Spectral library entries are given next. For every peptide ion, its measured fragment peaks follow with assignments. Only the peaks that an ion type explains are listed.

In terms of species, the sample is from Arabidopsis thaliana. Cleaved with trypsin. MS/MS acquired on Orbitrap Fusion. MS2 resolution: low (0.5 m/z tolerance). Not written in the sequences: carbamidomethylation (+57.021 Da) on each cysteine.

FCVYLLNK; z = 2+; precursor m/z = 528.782
129.21 59 y1-H2O
147.24 46 y1
261.26 41 y2
308.24 70 b2
326.15 25 y5^2+
357.31 25 y3-NH3
374.31 40 y3
407.23 29 b3
455.31 25 y7^2+
487.36 35 y4
519.72 44 p-H2O^2+
650.39 76 y5
651.43 23 y5 isotope
749.50 100 y6
750.54 43 y6 isotope
909.50 40 y7
Confidence: 99%